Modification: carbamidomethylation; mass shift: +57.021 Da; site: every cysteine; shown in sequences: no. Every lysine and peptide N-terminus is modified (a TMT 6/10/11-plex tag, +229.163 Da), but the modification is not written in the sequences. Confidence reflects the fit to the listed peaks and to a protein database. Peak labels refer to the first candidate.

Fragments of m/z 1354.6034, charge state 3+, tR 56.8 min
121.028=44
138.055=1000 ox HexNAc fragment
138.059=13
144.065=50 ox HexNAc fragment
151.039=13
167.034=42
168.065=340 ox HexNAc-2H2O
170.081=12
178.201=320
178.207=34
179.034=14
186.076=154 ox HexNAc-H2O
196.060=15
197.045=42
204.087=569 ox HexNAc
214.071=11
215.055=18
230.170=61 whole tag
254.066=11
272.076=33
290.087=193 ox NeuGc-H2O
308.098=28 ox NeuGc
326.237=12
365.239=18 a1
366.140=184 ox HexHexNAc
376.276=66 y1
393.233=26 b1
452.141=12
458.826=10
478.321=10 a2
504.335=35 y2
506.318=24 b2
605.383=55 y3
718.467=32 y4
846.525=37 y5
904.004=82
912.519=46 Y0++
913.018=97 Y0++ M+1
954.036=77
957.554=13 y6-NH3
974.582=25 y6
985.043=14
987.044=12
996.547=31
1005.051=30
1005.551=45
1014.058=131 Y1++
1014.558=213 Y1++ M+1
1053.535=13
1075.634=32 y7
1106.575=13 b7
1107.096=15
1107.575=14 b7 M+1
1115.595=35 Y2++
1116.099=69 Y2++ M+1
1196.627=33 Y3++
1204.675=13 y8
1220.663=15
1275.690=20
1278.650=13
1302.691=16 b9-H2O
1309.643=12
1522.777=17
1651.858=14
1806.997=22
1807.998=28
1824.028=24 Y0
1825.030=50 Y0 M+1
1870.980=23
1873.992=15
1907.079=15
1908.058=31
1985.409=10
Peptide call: YLN[Glycan:HexNAc4Hex5NeuGc2]ETQQLTQK at M+1 (high, 90%)
Modified residues: an N-glycan of composition HexNAc4Hex5NeuGc2 on N3; Theoretical neutral mass: 4059.7817 Da; Backbone bonds with an ion: 10 of 10; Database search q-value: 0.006; Species: Mus musculus

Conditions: In terms of species, the sample is from Mus musculus. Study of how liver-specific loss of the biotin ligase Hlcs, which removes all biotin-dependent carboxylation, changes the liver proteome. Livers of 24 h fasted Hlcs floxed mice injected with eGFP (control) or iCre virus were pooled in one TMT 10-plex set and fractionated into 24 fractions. Sample conditions: run type: fraction series; material: liver; genotype: Hlcs floxed; time: 24 h fasted; tmt mix: eGFP-injected control and iCre-injected Hlcs liver knockout; fraction: 13. Digestion protease: trypsin. Note that the data were acquired on Orbitrap Fusion Lumos with HCD fragmentation.